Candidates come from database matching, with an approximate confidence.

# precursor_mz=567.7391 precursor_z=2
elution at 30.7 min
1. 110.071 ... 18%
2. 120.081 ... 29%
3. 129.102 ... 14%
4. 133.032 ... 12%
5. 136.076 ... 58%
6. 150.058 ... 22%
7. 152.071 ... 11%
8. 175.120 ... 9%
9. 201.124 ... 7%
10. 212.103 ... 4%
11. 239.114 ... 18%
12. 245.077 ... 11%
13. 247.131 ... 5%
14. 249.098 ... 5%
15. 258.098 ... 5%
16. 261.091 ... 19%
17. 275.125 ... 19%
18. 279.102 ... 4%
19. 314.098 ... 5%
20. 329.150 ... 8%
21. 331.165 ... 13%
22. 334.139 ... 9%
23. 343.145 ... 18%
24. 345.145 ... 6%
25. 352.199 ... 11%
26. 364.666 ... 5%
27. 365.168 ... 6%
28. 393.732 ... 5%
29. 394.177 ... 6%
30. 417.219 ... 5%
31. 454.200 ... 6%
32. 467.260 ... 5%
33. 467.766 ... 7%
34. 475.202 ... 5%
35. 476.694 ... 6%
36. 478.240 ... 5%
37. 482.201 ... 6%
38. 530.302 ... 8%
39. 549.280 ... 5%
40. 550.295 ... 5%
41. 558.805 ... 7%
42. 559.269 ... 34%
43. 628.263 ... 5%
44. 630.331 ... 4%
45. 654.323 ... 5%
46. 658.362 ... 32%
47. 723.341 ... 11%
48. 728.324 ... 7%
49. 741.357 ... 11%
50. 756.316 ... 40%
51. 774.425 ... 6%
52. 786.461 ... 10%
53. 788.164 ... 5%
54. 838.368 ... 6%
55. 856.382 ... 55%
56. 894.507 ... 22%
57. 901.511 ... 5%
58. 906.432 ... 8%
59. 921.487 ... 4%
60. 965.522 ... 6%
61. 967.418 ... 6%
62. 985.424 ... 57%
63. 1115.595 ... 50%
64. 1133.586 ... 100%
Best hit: THIGGTSSDEM
Match confidence: high, 99%
PTMs: none
Elemental formula: C44H71N13O20S
Share of listed intensity explained: 27%
Bond coverage: 6 of 10
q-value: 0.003
Source protein: Peptidyl-glycine alpha-amidating monooxygenase (PAM, P19021)
Protein positions: 299-309
Annotated peaks: {"imm(H)": 110.071, "y1": 150.058, "b2": 239.114, "y2-H2O": 261.091, "y2": 279.102, "b3": 352.199, "b6-H2O": 549.280, "b7": 654.323, "b8-H2O": 723.341, "b8": 741.357, "b9-H2O": 838.368, "b9": 856.382, "b10-H2O": 967.418, "b10": 985.424}

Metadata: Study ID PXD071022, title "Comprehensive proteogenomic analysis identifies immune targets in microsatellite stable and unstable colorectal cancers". Sample origin: Homo sapiens. Frozen tumour tissue was homogenised and lysed in CHAPS. MHC I complexes were immunoprecipitated with W6/32, eluted with acid and peptides desalted on C18 stage tips. Runs used a nanoLC Aurora 25 cm C18 column with a 106 min gradient on an Orbitrap Ascend in DDA mode. No enzymatic digestion preceded the measurement of these peptides. The measurements were made on Orbitrap Ascend.